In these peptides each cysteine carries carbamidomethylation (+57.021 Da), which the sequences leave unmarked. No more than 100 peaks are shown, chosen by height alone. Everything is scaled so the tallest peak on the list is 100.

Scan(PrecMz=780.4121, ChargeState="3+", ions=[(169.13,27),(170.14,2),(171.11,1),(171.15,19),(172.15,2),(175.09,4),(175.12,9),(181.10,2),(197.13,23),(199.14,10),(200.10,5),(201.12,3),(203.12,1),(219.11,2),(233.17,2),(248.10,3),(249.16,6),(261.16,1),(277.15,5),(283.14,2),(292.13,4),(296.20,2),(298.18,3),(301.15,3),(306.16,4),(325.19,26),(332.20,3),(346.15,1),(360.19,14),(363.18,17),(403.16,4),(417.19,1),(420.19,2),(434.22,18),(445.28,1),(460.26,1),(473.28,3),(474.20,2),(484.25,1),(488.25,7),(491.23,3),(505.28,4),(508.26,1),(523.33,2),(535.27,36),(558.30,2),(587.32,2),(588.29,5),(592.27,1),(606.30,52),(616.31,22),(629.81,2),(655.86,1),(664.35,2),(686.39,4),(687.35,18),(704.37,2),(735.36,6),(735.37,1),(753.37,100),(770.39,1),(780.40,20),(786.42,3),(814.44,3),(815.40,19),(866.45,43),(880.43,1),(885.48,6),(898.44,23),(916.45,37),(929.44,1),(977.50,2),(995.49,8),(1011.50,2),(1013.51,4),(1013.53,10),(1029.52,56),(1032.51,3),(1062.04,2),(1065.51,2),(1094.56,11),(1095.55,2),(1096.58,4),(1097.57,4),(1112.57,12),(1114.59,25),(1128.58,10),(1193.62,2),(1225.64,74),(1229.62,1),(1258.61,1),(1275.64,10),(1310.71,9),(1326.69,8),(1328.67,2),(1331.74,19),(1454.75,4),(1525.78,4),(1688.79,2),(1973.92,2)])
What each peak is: 175.12 = y1 +R, 306.16 = y2 +M, 363.18 = y3 +G, 434.22 = y4 +A, 535.27 = y5 +T, 606.30 = y6 +A, 753.37 = y7 +F, 866.45 = y8 +L, 1029.52 = y9 +Y, 1128.58 = y10 +V, 1225.64 = y11 +P, 1326.69 = y12 +T, 1454.75 = y13 +Q, 1525.78 = y14 +A, 199.14 = b2 +VV, 296.20 = b3 +P, 523.33 = b5 +VQ, 686.39 = b6 +Y, 814.44 = b7 +Q, 885.48 = b8 +A, 1013.53 = b9 +Q, 1114.59 = b10 +T, 1310.71 = b12 +PV, 346.15 = y3-NH3, 417.19 = y4-NH3, 588.29 = y6-H2O, 735.37 = y7-H2O, 1011.50 = y9-H2O, 1013.51 = y18-H2O^2+, 1062.04 = y19-H2O^2+, 1096.58 = b10-H2O, 1097.57 = b10-NH3, 1193.62 = b11-H2O, 171.15 = a2, 169.13 = internal VP-CO, 197.13 = internal VP, 200.10 = internal QA, 219.11 = internal FA, 233.17 = internal LF-CO, 249.16 = internal YL-CO, 261.16 = internal LF, 277.15 = internal YL, 283.14 = internal AQT-H2O, 292.13 = internal QY, 298.18 = internal TPV, 301.15 = internal AQT, 325.19 = internal PVQ, 332.20 = internal LFA, 360.19 = internal PVY, 420.19 = internal QYQ, 473.28 = internal PVYL, 488.25 = internal PVQY, 616.31 = internal PVQYQ, 687.35 = internal PVQYQA, 170.14 = internal VP-CO isotope, 172.15 = a2 isotope
Possible peptides:
1. VVPVQYQAQTPVYLFATAGMR	0.99
Chemical formula: C108H167N27O29S
Precursor error: +0.0 ppm
Explained intensity: 76%
Cleavages seen: 18 of 20
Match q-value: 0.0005
Protein's organism: Nematostella vectensis

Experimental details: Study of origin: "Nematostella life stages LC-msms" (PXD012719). organism=Nematostella vectensis. Protein cleavage by trypsin. These spectra were measured on Q Exactive. Fragments with a clear isotope pattern were recalculated as singly charged ions.